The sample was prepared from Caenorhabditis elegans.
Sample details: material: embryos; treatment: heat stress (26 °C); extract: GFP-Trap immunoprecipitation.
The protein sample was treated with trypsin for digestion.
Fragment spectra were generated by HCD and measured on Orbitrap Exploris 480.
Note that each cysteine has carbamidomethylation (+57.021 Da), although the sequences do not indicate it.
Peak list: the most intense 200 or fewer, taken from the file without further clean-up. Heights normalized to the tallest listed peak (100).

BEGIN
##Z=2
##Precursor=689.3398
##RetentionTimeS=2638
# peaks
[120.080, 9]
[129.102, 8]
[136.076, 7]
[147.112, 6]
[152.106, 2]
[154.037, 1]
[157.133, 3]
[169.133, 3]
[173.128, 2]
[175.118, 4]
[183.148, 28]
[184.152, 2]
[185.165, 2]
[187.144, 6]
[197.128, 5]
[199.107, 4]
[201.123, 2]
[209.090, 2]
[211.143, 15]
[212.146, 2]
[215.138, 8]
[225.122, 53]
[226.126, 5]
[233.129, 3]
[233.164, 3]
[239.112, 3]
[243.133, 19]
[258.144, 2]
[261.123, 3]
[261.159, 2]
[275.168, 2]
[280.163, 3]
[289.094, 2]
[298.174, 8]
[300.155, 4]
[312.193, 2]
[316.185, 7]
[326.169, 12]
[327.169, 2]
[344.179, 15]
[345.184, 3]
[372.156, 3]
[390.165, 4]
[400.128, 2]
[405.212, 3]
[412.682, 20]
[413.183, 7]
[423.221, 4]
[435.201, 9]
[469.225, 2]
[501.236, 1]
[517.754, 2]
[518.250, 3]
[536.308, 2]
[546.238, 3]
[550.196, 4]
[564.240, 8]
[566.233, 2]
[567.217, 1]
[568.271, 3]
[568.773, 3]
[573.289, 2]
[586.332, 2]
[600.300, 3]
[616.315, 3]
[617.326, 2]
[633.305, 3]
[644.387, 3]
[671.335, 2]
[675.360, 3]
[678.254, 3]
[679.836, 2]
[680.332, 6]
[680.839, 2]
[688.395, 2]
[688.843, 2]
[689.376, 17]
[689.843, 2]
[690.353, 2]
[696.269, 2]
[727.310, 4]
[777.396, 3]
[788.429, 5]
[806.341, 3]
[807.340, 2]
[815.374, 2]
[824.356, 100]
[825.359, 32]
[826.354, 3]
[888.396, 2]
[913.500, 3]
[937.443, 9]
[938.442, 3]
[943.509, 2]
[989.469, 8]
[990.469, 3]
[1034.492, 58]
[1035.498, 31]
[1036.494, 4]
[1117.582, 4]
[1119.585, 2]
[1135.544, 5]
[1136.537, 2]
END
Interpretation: [+42.0106]-SLTPLPYECQK (near certain, 99%)
Elemental formula: C61H96N14O20S
Theoretical neutral mass: 1376.6646 Da
Precursor mass error: +0.3 ppm
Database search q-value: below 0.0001
Protein match: F-box C protein (fbxc-51, Q9N4X2)
Species: Caenorhabditis elegans
Explained peaks: y1 = 147.112, y2 = 275.168, y3 = 435.201, y4 = 564.240, y5 = 727.310, y6 = 824.356, y6²⁺ = 412.682, y7 = 937.443, y7²⁺ = 469.225, y8 = 1034.492, y8²⁺ = 517.754, y9 = 1135.544, y9²⁺ = 568.271, b2 = 243.133, b3 = 344.179, y1-H2O = 129.102, y2-NH3 = 258.144, y4-H2O = 546.238, y6-H2O = 806.341, b2-H2O = 225.122, b3-H2O = 326.169, b4-H2O = 423.221, b5-H2O = 536.308, a2 = 215.138, a3 = 316.185, parent-H2O²⁺ = 680.332, internal PL-CO = 183.148, internal TP = 199.107, internal PL = 211.143, internal PY-CO = 233.129, internal PY = 261.123, internal CQ = 289.094, internal LTP = 312.193, internal PYE-H2O = 372.156, internal PYE = 390.165, internal PYEC = 550.196, internal PLPYE = 600.300, internal PYECQ = 678.254, imm(Y) = 136.076, internal PL-CO 13C = 184.152, internal PL 13C = 212.146, b2-H2O 13C = 226.126, b3 13C = 345.184, y6²⁺ 13C = 413.183, y8²⁺ 13C = 518.250, y9²⁺ 13C = 568.773, parent-H2O²⁺ 13C = 680.839, y6-H2O 13C = 807.340, y6 13C = 825.359, y7 13C = 938.442, y8 13C = 1035.498, y8 13C2 = 1036.494